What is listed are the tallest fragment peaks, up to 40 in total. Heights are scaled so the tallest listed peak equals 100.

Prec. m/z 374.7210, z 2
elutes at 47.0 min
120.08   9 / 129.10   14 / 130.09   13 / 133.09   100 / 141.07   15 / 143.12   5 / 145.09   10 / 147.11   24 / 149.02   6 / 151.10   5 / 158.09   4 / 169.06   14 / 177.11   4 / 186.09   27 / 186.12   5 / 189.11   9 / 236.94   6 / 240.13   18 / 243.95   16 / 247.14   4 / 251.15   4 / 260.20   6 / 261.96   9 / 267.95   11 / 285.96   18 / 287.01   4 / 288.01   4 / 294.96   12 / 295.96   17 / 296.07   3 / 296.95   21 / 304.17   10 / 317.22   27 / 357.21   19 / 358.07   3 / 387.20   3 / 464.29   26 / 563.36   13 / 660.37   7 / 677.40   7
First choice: ANVFGLK
Certainty: 99%
Elemental formula: C35H57N9O9; Calculated mass: 747.4279 Da; Precursor error: -0.6 ppm; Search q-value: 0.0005; Species: Salpingoeca rosetta; Measured neutral mass: 747.427 Da
Peak labels: b(2)+ at 186.09; y(3)+ at 317.22; y(4)+ at 464.29; y(1)+ at 147.11; y(1)-H2O+ at 129.10; b(2)-NH3+ at 169.06; y(5)+ at 563.36; y(1)-NH3+ at 130.09; VFG internal at 304.17; imm F at 120.08; y(6)-NH3+ at 660.37; y(6)+ at 677.40; y(2)+ at 260.20; a(2)+ at 158.09

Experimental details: Cleavage enzyme: trypsin.